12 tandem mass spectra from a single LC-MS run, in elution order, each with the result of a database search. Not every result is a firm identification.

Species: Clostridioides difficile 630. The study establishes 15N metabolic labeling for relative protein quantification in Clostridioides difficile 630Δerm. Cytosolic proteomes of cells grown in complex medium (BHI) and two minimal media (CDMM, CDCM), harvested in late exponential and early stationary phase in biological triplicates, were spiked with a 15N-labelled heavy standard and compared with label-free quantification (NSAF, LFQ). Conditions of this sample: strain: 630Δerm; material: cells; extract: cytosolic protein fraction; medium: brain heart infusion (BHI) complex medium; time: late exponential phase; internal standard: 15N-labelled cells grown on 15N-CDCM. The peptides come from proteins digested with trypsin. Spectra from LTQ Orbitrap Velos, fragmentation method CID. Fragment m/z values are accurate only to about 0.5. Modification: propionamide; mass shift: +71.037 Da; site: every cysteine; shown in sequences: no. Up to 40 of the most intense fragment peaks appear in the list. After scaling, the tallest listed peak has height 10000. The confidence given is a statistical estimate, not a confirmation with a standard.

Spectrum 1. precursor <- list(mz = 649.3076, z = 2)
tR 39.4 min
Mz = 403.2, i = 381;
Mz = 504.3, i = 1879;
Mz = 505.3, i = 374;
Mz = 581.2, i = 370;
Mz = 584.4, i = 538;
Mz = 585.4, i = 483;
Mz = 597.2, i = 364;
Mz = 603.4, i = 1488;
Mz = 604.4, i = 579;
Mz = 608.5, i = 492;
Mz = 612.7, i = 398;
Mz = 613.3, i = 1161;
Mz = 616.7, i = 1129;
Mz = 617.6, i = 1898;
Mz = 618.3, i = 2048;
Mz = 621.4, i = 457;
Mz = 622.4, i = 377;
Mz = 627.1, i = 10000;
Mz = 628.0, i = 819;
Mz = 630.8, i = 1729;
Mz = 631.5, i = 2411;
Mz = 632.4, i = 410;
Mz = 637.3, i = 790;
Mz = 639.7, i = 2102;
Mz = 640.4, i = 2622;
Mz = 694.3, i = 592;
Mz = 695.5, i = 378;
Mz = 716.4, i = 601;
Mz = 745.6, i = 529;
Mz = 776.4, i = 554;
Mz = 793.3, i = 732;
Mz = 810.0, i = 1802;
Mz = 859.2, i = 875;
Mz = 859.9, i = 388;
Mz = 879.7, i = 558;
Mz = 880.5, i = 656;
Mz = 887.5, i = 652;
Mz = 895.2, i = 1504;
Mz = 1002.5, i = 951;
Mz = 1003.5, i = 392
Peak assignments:
- y4, 403.2
- y5, 504.3
- y6, 603.4
- y7, 716.4
- y9, 887.5
- y10, 1002.5
- b5, 581.2
- b6, 694.3
- b7, 793.3
- b7-NH3, 776.4
- precursor-H2O++, 639.7
- y5 13C, 505.3
- y6 13C, 604.4
- y10 13C, 1003.5
Peptide: M[Oxidation]FDGNLVTNGGR as its M+1 isotope (0.99)
Mods: oxidation on M1
Formula: C53H85N17O19S
Organism: Clostridioides difficile

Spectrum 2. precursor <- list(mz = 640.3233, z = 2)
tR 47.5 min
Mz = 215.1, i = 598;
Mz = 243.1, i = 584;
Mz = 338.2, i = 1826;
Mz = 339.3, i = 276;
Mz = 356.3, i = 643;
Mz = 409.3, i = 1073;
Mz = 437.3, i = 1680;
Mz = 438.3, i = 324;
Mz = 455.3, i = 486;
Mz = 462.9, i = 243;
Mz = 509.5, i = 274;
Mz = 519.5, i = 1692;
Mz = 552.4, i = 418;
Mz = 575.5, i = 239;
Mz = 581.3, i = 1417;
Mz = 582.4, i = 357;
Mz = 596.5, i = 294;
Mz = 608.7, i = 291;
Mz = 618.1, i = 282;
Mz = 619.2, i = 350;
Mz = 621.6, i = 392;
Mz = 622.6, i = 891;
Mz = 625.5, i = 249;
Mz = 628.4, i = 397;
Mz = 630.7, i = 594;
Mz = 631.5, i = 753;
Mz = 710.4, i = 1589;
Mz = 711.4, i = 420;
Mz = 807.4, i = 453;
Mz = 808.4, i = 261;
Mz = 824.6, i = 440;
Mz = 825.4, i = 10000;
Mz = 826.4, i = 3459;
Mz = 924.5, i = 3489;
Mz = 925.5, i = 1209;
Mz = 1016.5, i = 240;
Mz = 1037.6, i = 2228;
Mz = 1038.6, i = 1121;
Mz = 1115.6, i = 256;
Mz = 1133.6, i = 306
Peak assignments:
- y3, 409.3
- y5, 581.3
- y6, 710.4
- y7, 825.4
- y8, 924.5
- y8++, 462.9
- y9, 1037.6
- y9++, 519.5
- b2, 243.1
- b3, 356.3
- b4, 455.3
- y7-H2O, 807.4
- b3-H2O, 338.2
- b4-H2O, 437.3
- b5-H2O, 552.4
- b9-H2O, 1016.5
- b10-H2O, 1115.6
- a2, 215.1
- precursor-H2O++, 631.5
- y5 13C, 582.4
- y6 13C, 711.4
- y7 13C, 826.4
- y8 13C, 925.5
- y9 13C, 1038.6
Peptide: EILVDEN[Deamidated]GYVK (0.95)
Mods: deamidation on N7
Formula: C57H90N12O21
Organism: Clostridioides difficile

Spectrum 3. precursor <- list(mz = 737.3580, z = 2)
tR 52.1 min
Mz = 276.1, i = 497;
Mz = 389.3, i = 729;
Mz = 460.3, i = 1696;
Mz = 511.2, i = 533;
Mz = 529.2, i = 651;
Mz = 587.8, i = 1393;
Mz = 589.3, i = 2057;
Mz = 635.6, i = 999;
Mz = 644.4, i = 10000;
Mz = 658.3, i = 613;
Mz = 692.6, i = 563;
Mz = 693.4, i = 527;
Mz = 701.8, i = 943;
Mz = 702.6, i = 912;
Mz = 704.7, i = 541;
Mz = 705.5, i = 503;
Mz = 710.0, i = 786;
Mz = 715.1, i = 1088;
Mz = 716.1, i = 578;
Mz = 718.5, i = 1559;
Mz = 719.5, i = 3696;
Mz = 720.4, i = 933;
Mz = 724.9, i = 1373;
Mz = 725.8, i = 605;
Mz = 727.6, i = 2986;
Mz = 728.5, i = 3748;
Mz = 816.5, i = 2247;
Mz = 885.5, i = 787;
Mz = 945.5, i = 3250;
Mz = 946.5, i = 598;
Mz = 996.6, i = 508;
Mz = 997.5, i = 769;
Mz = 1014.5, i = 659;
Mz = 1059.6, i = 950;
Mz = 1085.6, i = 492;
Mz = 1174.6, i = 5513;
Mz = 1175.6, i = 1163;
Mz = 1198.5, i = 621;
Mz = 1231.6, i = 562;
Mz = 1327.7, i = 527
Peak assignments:
- y2, 276.1
- y3, 389.3
- y4, 460.3
- y5, 589.3
- y7, 816.5
- y8, 945.5
- y9, 1059.6
- y10, 1174.6
- y10++, 587.8
- y11++, 644.4
- y12++, 701.8
- b5, 529.2
- b6, 658.3
- b8, 885.5
- b9, 1014.5
- b10, 1085.6
- b11, 1198.5
- b12, 1327.7
- y11-H2O++, 635.6
- b5-H2O, 511.2
- b9-H2O, 996.6
- b9-NH3, 997.5
- precursor-H2O++, 728.5
- y8 13C, 946.5
- y10 13C, 1175.6
Peptide: ADLN[Deamidated]NENLEALEK (0.90); or ADLNN[Deamidated]ENLEALEK (0.10)
The site of the modification is ambiguous.
Mods: deamidation on N4
Formula: C61H100N16O26
Organism: Clostridioides difficile

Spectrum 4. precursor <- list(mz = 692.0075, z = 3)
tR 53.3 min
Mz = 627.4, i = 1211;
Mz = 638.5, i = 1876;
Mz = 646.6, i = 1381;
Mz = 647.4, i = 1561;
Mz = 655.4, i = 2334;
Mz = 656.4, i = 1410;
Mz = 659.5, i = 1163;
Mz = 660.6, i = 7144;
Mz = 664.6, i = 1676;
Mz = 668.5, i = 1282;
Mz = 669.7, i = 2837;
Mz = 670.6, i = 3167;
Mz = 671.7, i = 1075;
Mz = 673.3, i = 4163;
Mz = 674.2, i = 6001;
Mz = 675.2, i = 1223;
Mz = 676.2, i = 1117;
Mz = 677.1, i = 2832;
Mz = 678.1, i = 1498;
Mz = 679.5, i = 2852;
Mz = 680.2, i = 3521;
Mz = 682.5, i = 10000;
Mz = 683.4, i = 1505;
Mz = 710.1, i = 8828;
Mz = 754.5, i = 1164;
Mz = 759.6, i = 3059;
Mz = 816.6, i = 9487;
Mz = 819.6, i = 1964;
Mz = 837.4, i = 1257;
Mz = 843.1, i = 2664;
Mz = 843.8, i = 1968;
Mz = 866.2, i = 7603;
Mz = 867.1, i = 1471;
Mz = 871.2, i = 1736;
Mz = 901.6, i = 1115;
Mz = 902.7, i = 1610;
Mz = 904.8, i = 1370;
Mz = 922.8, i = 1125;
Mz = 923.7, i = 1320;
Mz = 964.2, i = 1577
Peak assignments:
- y11++, 660.6
- y12++, 710.1
- y13++, 759.6
- y14++, 816.6
- y15++, 866.2
- y16++, 922.8
- b7, 655.4
- b8, 754.5
Peptide: GGDIVNVVPADVHM[Oxidation]ESYVR as its M+1 isotope (0.80)

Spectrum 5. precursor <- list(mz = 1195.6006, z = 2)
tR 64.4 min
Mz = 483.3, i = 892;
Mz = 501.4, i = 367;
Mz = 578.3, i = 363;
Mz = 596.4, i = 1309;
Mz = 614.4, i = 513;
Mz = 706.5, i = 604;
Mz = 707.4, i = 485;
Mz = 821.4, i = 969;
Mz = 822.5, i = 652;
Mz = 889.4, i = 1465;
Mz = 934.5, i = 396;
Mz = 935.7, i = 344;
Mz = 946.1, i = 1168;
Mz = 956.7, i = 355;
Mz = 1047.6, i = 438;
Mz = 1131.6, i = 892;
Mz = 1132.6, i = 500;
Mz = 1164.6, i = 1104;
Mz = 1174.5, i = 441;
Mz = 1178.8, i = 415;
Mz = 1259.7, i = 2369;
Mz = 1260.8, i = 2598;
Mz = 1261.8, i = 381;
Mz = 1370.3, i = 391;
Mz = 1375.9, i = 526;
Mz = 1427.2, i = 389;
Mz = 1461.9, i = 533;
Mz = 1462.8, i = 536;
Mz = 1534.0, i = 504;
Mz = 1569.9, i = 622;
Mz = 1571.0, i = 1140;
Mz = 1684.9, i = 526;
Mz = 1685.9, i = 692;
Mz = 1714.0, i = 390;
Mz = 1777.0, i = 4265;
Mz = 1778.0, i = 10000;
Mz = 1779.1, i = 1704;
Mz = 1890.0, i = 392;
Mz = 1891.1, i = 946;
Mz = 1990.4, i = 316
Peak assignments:
- y5, 578.3
- y7, 706.5
- y8, 821.4
- y9, 934.5
- y10, 1047.6
- y12, 1259.7
- y14, 1461.9
- y17, 1777.0
- y17++, 889.4
- y18, 1890.0
- b6, 501.4
- b7, 614.4
- b12, 1131.6
- b16, 1569.9
- b17, 1684.9
- b6-H2O, 483.3
- b7-H2O, 596.4
- a18, 1714.0
- y8 13C, 822.5
- b12 13C, 1132.6
- y14 13C, 1462.8
Peptide: SGGTVVIPM[Oxidation]ASDPDIIN[Deamidated]GAFANVK (0.90)
Mods: oxidation on M9 and deamidation on N17
Formula: C104H168N26O36S
Organism: Clostridioides difficile

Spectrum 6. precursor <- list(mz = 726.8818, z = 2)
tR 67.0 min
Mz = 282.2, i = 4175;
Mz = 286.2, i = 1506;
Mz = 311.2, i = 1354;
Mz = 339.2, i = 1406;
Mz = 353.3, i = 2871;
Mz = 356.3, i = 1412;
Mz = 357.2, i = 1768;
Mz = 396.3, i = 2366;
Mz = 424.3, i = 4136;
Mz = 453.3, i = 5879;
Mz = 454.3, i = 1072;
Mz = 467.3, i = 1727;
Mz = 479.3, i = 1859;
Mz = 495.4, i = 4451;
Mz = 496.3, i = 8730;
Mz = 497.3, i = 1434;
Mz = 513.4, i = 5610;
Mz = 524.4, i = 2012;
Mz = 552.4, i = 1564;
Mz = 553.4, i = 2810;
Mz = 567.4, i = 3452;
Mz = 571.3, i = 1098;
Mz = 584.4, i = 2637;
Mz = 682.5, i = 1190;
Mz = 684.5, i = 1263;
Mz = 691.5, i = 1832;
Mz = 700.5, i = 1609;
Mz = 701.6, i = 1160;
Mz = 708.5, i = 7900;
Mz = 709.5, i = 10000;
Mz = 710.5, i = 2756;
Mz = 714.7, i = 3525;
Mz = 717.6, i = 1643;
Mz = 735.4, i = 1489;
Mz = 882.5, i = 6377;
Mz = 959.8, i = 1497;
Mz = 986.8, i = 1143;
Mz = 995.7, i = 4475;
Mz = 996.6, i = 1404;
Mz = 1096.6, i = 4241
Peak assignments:
- y7, 735.4
- y8, 882.5
- y9, 995.7
- y10, 1096.6
- b4, 357.2
- b6, 571.3
- b4-H2O, 339.2
- b6-H2O, 553.4
- b7-H2O, 700.5
- y9 13C, 996.6
Peptide: N[Deamidated]GAITIFSTESIAK (0.80)

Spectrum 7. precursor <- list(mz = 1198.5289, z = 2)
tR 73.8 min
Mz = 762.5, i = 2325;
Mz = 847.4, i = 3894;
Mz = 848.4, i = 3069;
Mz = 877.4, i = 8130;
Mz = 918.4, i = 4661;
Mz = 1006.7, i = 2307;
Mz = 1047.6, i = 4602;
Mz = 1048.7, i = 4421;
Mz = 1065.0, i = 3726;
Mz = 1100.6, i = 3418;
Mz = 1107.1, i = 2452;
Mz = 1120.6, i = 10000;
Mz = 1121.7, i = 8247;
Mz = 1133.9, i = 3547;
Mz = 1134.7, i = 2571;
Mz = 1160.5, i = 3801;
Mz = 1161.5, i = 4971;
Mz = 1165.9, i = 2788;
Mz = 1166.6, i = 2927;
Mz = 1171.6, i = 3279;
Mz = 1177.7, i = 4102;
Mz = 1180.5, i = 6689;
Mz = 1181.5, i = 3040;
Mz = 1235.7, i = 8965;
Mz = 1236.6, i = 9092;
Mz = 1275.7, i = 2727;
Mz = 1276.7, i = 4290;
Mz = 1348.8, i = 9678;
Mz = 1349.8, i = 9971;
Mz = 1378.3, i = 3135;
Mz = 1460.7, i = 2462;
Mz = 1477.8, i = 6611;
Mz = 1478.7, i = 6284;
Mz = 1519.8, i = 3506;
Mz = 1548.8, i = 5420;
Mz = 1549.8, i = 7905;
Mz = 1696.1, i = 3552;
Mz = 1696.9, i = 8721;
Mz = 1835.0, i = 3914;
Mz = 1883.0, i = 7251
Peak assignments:
- y7, 762.5
- y8, 877.4
- y10, 1120.6
- y11, 1235.7
- y12, 1348.8
- y13, 1477.8
- y14, 1548.8
- y15, 1696.1
- b8, 847.4
- b9, 918.4
- b10, 1047.6
- b11, 1160.5
- b12, 1275.7
- y13-NH3, 1460.7
- y10 13C, 1121.7
- y12 13C, 1349.8
- y13 13C, 1478.7
Peptide: AAELEGEFAELDGWDAETNAEK as its M+1 isotope (0.85)
Mods: none
Formula: C103H151N25O41
Organism: Clostridioides difficile

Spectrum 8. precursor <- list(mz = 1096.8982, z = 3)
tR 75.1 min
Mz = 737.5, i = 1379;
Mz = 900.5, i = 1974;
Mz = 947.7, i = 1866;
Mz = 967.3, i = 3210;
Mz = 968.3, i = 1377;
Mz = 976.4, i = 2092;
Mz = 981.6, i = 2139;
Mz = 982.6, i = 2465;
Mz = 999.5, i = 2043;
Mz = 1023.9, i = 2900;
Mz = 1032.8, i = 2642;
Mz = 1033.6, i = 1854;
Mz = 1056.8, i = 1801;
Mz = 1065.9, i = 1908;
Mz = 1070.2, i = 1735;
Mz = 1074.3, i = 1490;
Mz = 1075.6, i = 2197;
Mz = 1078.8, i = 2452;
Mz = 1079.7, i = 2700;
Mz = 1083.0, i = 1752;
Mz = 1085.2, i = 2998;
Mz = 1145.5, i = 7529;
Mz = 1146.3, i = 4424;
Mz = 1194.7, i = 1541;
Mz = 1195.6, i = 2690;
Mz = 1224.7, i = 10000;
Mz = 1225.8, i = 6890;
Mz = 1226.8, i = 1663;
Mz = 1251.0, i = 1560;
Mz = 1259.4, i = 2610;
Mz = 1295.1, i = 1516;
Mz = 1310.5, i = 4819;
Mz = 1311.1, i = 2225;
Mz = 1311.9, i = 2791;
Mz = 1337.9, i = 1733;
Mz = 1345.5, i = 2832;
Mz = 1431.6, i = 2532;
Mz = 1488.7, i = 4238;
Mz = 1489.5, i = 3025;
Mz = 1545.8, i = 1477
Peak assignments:
- y7, 900.5
- y10, 1224.7
- y11, 1337.9
- y16++, 947.7
- y27++, 1488.7
- b19++, 976.4
- b20++, 1032.8
- b19-H2O++, 967.3
- b10-H2O or y8-H2O, 981.6
- y8-NH3 or b10-NH3, 982.6
- b10 or y8, 999.5
- y20++ or b22++, 1145.5
- y21++ or b23++, 1194.7
- y10 13C, 1225.8
Peptide: QAIDGDTAQVGPQIAEKLDIPQVTYVQDFK as its M+1 isotope (0.50); or QAIDGDTAQ[Deamidated]VGPQIAEKLDIPQVTYVQDFK (0.25); or QAIDGDTAQVGPQ[Deamidated]IAEKLDIPQVTYVQDFK (0.10)
A deamidated peptide is hard to tell from a heavier isotope of the unmodified one.
Organism: Clostridioides difficile

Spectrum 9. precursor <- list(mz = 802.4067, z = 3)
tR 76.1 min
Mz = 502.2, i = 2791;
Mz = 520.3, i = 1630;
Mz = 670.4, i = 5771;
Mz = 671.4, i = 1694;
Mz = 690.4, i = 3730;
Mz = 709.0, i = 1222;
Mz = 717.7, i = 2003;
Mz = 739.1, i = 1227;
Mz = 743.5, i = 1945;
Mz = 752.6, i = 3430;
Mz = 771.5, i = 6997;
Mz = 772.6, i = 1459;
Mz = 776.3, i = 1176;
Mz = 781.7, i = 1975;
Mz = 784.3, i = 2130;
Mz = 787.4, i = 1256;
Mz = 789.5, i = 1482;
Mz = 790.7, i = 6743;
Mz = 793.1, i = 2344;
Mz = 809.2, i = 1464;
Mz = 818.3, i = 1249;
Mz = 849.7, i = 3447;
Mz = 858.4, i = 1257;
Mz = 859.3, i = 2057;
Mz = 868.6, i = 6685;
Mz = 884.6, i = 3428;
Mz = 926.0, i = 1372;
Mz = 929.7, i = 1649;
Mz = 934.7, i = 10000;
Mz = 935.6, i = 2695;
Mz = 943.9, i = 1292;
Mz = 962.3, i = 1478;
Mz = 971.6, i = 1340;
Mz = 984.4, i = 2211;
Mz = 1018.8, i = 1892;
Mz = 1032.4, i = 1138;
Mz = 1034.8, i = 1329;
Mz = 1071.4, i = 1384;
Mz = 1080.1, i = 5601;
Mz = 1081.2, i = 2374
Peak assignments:
- y6, 670.4
- y7, 771.5
- y8, 884.6
- y9, 971.6
- y16++, 858.4
- b5, 520.3
- b7, 690.4
- b8, 789.5
- b17++, 868.6
- b5-H2O, 502.2
- b14-H2O++, 709.0
- b15-H2O++, 752.6
- y15++ or b16-H2O++, 809.2
- y6 13C, 671.4
- y7 13C, 772.6
Peptide: N[Deamidated]GFTVGIVDDVTNTSLTPSEPIK (0.80)

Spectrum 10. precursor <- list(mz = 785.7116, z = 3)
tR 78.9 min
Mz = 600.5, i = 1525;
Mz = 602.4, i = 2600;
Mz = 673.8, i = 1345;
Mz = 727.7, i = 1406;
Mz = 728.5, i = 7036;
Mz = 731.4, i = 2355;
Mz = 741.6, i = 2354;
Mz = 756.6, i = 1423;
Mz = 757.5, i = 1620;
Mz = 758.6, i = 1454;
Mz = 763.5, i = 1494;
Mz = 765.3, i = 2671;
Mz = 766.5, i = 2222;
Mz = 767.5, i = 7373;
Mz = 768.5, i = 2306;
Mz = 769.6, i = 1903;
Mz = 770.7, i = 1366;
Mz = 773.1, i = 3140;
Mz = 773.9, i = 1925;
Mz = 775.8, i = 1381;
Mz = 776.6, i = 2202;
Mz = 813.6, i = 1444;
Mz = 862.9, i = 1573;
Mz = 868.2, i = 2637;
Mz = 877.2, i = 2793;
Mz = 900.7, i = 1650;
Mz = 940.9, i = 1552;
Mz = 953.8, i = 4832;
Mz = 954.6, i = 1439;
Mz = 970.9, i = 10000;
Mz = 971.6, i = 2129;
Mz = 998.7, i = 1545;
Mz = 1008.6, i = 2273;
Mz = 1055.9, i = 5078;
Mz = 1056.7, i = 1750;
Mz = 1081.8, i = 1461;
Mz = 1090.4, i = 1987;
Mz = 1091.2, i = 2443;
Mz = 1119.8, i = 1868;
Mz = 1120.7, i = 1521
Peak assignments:
- y6, 602.4
- y9, 1008.6
- y14++, 813.6
- y17++, 970.9
- y19++, 1055.9
- b11++, 600.5
- b12++, 673.8
- b13++, 731.4
- b15++, 877.2
- b18++, 998.7
- y7 or y13++, 765.3
Peptide: SRGNTVNPMELFDQYGADALR as its M+1 isotope (0.99)
Mods: none
Formula: C100H156N30O34S
Organism: Clostridioides difficile

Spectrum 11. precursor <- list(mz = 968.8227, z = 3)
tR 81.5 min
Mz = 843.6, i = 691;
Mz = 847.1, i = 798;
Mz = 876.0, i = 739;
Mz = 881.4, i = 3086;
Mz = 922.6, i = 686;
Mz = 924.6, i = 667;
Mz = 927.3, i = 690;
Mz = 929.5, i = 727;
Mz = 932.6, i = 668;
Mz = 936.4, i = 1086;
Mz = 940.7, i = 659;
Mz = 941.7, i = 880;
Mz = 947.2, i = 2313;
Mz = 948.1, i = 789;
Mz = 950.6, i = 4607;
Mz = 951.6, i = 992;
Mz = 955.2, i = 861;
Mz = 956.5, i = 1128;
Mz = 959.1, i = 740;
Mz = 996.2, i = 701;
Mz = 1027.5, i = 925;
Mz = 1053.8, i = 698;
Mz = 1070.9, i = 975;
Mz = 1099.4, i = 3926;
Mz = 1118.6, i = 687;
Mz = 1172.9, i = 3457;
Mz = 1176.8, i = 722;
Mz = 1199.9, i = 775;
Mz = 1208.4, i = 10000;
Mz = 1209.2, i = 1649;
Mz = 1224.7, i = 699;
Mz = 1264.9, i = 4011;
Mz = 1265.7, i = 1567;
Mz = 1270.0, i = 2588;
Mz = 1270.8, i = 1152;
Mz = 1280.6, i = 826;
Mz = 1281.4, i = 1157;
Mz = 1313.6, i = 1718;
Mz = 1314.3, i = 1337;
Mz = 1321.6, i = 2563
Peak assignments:
- y18++, 1027.5
- y19++, 1070.9
- y20++, 1099.4
- y21++, 1172.9
- y22++, 1208.4
- y23++, 1264.9
- y24++, 1321.6
- b9, 950.6
- b9 13C, 951.6
Peptide: YVLIAM[Oxidation]GSVTETIEETIDYLN[Deamidated]AKGEK (0.80); or YVLIAM[Oxidation]GSVTETIEETIDYLNAKGEK as its M+1 isotope (0.10)
A deamidated peptide is hard to tell from a heavier isotope of the unmodified one.
Organism: Clostridioides difficile

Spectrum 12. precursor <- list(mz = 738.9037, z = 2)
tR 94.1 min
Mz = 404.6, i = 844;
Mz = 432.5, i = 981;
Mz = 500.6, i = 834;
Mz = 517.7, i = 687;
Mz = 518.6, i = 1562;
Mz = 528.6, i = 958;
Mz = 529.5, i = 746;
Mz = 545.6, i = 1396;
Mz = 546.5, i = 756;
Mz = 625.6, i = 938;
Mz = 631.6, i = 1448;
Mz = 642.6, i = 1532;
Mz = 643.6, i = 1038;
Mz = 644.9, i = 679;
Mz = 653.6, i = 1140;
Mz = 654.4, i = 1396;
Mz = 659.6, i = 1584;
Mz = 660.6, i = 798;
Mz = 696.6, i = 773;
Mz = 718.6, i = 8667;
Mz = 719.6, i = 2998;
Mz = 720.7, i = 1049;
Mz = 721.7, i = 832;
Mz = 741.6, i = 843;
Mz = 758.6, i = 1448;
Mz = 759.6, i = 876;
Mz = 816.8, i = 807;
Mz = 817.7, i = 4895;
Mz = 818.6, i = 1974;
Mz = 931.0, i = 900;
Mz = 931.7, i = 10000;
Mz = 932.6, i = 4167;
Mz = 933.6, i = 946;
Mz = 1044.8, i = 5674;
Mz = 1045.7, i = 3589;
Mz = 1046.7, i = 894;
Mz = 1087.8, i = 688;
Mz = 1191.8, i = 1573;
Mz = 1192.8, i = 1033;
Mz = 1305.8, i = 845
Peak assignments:
- y4, 518.6
- y5, 631.6
- y6, 718.6
- y7, 817.7
- y8, 931.7
- y9, 1044.8
- y10, 1191.8
- y11, 1305.8
- y11++, 653.6
- b4, 432.5
- b5, 545.6
- b6, 659.6
- b7, 758.6
- b10, 1087.8
- y4-H2O, 500.6
- b5-NH3, 528.6
- b6-NH3, 642.6
- b7-NH3, 741.6
- a5, 517.7
- b6 13C, 660.6
- y6 13C, 719.6
- b7 13C, 759.6
- y7 13C, 818.6
- y8 13C, 932.6
- y9 13C, 1045.7
- y10 13C, 1192.8
Peptide: VANFLNVSLEELK as its M+1 isotope (0.80); or VANFLN[Deamidated]VSLEELK (0.05)
A deamidated peptide is hard to tell from a heavier isotope of the unmodified one.
Organism: Clostridioides difficile